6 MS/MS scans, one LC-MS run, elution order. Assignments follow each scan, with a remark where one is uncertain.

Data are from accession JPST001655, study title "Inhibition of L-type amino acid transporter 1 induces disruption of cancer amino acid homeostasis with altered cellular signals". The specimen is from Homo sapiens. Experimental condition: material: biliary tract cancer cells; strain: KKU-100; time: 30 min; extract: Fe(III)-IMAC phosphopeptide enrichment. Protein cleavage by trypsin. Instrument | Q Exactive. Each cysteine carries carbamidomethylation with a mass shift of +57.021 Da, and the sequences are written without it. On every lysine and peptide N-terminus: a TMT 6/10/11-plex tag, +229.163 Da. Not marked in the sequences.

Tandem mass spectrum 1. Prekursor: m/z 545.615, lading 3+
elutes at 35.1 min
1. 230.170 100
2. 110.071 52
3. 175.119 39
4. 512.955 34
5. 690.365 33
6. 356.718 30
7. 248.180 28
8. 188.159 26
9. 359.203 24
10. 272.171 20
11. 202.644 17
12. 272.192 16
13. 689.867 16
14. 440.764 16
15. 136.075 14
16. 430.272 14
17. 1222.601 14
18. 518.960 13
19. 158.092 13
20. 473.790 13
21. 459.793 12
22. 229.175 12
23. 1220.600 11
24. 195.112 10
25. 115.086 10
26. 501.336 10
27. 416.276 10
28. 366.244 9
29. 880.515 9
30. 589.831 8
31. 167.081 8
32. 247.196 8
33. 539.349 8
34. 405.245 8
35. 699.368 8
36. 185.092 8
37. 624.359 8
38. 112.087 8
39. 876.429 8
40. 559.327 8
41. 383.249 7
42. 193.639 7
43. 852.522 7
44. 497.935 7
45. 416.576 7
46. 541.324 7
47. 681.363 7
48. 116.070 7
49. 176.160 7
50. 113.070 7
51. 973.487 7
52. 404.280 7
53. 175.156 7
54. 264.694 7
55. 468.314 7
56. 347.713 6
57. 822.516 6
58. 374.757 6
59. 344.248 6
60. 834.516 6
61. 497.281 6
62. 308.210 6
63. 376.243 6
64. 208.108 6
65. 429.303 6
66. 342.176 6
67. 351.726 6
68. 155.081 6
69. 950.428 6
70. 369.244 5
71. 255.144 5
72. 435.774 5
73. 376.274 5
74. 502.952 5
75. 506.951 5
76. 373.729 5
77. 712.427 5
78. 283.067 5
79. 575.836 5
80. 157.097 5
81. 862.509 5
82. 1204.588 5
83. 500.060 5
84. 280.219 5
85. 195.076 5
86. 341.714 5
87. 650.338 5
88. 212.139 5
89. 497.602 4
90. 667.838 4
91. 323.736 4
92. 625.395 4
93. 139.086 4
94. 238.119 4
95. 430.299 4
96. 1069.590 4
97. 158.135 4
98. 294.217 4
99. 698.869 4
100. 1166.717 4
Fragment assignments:
  175.119 y1
  359.203 y3
  294.217 b1^2
  366.244 b3^2
  430.272 b4^2
  473.790 b5^2
  158.092 y1-NH3
  342.176 y3-NH3
  950.428 y9-H3PO4
  589.831 b7-H3PO4^2
  512.955 prec-H3PO4^3
  112.087 imm. R-NH3
  136.075 imm. Y
  230.170 whole tag
Peptide: KSGQSYS(+79.97)PSR [0.95]

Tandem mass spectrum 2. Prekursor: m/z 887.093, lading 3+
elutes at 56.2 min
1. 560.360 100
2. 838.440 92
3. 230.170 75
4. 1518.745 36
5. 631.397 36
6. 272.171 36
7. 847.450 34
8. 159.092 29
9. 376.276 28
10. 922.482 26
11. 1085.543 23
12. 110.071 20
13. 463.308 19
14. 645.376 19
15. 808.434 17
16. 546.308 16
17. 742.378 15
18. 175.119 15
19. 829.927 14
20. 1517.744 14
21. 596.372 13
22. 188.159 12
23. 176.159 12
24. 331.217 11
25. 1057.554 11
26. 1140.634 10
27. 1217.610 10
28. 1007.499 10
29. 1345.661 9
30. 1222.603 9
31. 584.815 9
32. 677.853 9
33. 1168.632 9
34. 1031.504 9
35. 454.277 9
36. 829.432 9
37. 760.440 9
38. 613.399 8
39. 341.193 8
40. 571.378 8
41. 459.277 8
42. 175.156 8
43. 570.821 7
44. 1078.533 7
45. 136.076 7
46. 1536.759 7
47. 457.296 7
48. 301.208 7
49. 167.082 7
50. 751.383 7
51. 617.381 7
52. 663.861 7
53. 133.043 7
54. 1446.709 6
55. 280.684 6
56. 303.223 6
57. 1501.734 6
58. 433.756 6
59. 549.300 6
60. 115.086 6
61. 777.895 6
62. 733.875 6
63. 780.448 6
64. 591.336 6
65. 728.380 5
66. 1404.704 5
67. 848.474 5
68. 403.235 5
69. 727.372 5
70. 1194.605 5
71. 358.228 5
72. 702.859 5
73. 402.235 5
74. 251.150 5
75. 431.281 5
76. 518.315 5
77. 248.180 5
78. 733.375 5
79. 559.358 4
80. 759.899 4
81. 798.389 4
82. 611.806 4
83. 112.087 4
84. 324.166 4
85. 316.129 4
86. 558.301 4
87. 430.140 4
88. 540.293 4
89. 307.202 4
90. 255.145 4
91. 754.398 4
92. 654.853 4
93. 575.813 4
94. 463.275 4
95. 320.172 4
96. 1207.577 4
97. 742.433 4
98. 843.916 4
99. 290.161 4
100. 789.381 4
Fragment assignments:
  376.276 y1
  463.308 y2
  560.360 y3
  280.684 y3^2
  631.397 y4
  760.440 y5
  1007.499 y7
  1078.533 y8
  1207.577 y9
  301.208 b1
  358.228 b2
  457.296 b3
  613.399 b4
  307.202 b4^2
  272.171 y3-NH3^2
  742.433 y5-H2O
  596.372 b4-NH3
  780.448 b6-NH3
  433.756 b7-H3PO4^2
  549.300 b10-H3PO4^2
  1168.632 b11-H3PO4
  584.815 b11-H3PO4^2
  677.853 b12-H3PO4^2
  742.378 b13-H3PO4^2
  777.895 b14-H3PO4^2
  341.193 int RPS
  112.087 imm. R-NH3
  133.043 imm. C(cam)
  159.092 imm. W
  230.170 whole tag
Peptide: AGVRPSS(+79.97)SGSAWEACSEAPSK [0.65]; alternatively AGVRPS(+79.97)SSGSAWEACSEAPSK [0.25]; alternatively AGVRPSSSGS(+79.97)AWEACSEAPSK [0.05]
The fragments leave the site open.

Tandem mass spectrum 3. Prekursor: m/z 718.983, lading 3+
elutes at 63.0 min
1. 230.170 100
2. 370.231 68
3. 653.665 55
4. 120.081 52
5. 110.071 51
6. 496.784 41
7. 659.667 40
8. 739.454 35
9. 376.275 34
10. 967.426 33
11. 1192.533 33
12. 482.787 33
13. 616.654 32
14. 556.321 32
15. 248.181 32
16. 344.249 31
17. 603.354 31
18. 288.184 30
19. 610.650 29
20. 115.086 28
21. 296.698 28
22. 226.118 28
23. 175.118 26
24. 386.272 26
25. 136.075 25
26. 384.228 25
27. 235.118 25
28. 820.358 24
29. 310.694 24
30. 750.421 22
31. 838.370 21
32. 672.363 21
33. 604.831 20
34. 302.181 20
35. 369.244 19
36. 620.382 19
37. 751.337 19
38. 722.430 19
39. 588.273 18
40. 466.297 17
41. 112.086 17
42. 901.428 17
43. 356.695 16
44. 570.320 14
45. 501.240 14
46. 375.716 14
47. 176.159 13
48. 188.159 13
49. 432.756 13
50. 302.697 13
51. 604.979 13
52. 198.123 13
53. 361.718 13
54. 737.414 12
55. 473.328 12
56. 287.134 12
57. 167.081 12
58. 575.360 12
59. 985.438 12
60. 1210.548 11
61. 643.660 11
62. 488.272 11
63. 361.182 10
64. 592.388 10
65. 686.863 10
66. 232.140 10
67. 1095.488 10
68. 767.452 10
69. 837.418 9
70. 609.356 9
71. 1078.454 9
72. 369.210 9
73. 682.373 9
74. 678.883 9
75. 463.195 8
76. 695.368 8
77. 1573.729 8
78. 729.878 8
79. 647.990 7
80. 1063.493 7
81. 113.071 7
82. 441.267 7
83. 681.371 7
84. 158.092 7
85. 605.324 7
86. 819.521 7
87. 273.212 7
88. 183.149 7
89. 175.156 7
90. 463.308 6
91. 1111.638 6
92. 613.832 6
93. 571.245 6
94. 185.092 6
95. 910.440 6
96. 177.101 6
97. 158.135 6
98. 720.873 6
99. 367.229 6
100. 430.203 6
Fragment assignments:
  361.182 y3
  386.272 b1
  620.382 b3
  310.694 b3^2
  767.452 b4
  384.228 b4^2
  432.756 b5^2
  496.784 b6^2
  570.320 b7^2
  287.134 y2-NH3
  430.203 y4-H3PO4
  501.240 y5-H3PO4
  588.273 y6-H3PO4
  751.337 y7-H3PO4
  466.297 b2-NH3
  603.354 b3-NH3
  302.181 b3-NH3^2
  750.421 b4-NH3
  375.716 b4-NH3^2
  488.272 b6-NH3^2
  604.831 b8-H3PO4^2
  729.878 b10-H3PO4^2
  592.388 a3
  739.454 a4
  110.071 imm. H
  112.086 imm. R-NH3
  120.081 imm. F
  136.075 imm. Y
  230.170 whole tag
Peptide: RPHFPQFS(+79.97)YSAS(+79.97)GRE [0.98]

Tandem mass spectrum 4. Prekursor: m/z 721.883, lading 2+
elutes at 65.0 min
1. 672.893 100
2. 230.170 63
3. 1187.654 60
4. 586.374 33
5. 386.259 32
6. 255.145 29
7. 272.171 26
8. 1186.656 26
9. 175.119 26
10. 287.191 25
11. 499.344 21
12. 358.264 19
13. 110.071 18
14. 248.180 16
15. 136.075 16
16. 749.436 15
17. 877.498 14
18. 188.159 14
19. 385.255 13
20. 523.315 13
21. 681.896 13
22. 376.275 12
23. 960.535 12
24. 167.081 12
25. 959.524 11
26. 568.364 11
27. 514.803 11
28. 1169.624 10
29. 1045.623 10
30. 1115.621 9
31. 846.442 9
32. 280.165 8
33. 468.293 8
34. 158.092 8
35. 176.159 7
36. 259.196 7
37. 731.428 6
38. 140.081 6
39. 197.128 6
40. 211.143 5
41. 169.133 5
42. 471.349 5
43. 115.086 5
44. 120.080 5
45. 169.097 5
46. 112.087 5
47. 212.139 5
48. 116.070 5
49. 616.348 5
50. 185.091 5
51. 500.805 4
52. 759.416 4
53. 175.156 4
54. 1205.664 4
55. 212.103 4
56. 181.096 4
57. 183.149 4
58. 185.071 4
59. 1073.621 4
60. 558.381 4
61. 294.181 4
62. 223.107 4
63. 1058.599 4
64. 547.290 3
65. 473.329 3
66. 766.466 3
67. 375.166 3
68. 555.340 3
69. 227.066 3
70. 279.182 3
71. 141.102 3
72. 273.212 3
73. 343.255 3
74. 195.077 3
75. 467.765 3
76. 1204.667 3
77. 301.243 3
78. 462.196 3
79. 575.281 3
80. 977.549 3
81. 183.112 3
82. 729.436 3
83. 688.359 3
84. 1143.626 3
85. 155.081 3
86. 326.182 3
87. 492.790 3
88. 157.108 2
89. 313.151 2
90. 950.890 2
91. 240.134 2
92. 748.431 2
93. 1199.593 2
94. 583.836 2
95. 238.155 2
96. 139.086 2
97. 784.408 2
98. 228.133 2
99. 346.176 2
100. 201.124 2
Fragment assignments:
  175.119 y1
  272.171 y2
  385.255 y3
  287.191 b1
  386.259 b2
  499.344 b3
  586.374 b4
  749.436 b5
  877.498 b6
  157.108 y1-H2O
  158.092 y1-NH3
  255.145 y2-NH3
  468.293 y4-H3PO4
  759.416 y6-H3PO4
  846.442 y7-H3PO4
  959.524 y8-H3PO4
  1058.599 y9-H3PO4
  568.364 b4-H2O
  731.428 b5-H2O
  960.535 b7-H3PO4
  1073.621 b8-H3PO4
  259.196 a1
  358.264 a2
  471.349 a3
  558.381 a4
  672.893 prec-H3PO4^2
  183.112 int IS-H2O
  183.149 int LP-CO
  201.124 int IS
  211.143 int LP
  112.087 imm. R-NH3
  136.075 imm. Y
  230.170 whole tag
Peptide: GVISYQT(+79.97)LPR [0.99]

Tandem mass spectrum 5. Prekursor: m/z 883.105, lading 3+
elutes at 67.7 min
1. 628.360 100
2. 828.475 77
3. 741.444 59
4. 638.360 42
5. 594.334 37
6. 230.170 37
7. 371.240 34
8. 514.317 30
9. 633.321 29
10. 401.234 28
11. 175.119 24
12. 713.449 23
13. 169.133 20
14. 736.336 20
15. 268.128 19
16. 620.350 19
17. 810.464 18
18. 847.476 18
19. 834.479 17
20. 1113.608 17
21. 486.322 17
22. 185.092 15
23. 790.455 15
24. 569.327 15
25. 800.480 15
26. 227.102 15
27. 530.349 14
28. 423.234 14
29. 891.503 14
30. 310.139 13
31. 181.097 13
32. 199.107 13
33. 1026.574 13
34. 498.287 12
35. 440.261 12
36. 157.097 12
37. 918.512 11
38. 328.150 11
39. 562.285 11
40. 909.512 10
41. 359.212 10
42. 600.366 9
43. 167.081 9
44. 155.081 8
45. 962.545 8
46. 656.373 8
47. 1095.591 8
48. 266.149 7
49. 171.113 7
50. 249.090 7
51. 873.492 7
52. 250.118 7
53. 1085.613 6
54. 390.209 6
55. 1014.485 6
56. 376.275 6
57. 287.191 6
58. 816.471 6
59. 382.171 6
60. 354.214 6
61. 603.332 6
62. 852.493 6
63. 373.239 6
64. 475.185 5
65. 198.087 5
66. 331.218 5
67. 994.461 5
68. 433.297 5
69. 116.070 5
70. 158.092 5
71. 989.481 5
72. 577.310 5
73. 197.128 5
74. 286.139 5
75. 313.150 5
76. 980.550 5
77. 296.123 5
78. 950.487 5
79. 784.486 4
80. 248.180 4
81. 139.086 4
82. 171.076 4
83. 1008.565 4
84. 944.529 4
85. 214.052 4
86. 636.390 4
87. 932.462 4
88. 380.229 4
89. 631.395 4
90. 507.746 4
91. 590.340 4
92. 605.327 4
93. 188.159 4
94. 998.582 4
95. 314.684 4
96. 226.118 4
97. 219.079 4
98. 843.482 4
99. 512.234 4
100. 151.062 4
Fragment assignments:
  175.119 y1
  371.240 y3
  736.336 y6
  932.462 y8
  989.481 y9
  287.191 b1
  401.234 b2
  514.317 b3
  628.360 b4
  741.444 b5
  828.475 b6
  1026.574 b8
  1113.608 b9
  158.092 y1-NH3
  354.214 y3-NH3
  440.261 y4-H3PO4
  638.360 y6-H3PO4
  834.479 y8-H3PO4
  891.503 y9-H3PO4
  962.545 y10-H3PO4
  810.464 b6-H2O
  1008.565 b8-H2O
  1095.591 b9-H2O
  373.239 a2
  486.322 a3
  600.366 a4
  713.449 a5
  800.480 a6
  998.582 a8
  1085.613 a9
  155.081 int GP
  157.097 int SP-CO
  167.081 int SP-H2O
  169.133 int PV-CO
  171.113 int PT-CO
  181.097 int PT-H2O
  185.092 int SP
  197.128 int PV
  199.107 int PT
  219.079 int M(+15.99)A
  226.118 int AGP
  227.102 int PE
  249.090 int TM(+15.99)
  268.128 int SPT-H2O
  286.139 int SPT
  310.139 int PET-H2O
  328.150 int PET
  475.185 int PETM(+15.99)
  512.234 int PTSPE
  230.170 whole tag
Peptide: GNLNLSPTSPETM(+15.99)AGPVPTS(+79.97)PVR [0.98]

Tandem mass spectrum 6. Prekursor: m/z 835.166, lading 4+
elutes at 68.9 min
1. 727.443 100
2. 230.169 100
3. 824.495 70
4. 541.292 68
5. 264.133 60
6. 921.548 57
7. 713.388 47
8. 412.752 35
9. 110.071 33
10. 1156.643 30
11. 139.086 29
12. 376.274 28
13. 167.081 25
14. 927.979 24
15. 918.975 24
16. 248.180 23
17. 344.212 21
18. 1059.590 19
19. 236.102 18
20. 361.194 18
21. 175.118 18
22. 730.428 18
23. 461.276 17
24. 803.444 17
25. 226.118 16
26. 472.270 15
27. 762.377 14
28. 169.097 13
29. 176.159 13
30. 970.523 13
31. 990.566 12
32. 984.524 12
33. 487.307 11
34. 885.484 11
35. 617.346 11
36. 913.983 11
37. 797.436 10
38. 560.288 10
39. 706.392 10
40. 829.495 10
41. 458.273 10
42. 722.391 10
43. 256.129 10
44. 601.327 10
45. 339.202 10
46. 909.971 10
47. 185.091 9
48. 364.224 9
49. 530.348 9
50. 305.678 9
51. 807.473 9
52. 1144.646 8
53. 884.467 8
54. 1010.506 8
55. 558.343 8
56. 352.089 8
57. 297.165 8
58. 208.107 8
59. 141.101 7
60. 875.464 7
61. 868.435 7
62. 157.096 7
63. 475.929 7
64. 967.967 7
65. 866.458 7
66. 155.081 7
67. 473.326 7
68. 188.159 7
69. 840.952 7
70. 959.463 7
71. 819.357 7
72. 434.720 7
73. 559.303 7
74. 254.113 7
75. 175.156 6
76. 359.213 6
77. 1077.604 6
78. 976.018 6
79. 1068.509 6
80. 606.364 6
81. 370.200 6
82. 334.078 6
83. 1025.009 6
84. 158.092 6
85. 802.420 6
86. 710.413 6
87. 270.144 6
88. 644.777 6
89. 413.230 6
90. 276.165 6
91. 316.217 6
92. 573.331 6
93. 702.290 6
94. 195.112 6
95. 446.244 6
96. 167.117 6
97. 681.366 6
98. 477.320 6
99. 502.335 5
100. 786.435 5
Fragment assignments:
  175.118 y1
  276.165 y2
  502.335 y4
  727.443 y6
  364.224 y6^2
  824.495 y7
  412.752 y7^2
  921.548 y8
  461.276 y8^2
  344.212 b1
  472.270 b2
  762.377 b9^2
  158.092 y1-NH3
  710.413 y6-NH3
  807.473 y7-NH3
  990.566 y9-H3PO4
  1077.604 y10-H3PO4
  541.292 b3-H3PO4
  819.357 b5-H2O
  868.435 b6-H3PO4
  1068.509 b8-H3PO4
  713.388 b9-H3PO4^2
  797.436 b11-H3PO4^2
  840.952 b12-H3PO4^2
  884.467 b13-H3PO4^2
  927.979 b14-H3PO4^2
  967.967 b14-H2O^2
  984.524 b15-H3PO4^2
  316.217 a1
  141.101 int PA-CO
  157.096 int PS-CO
  167.081 int PS-H2O
  167.117 int PP-CO
  169.097 int PA
  185.091 int PS
  195.112 int PP
  226.118 int PQ
  256.129 int PAS
  334.078 int PSS(+79.97)-H2O
  339.202 int PQL
  352.089 int PSS(+79.97)
  487.307 int EK
  558.343 int AEK
  885.484 int PTEAEK
  230.169 whole tag
Peptide: NQS(+79.97)PTEAEKPASSSLPSS(+79.97)PPPQLLTR [0.80]; alternatively NQSPT(+79.97)EAEKPASSSLPSS(+79.97)PPPQLLTR [0.10]; alternatively NQS(+79.97)PTEAEKPASSSLPS(+79.97)SPPPQLLTR [0.05]
The fragments leave the site open.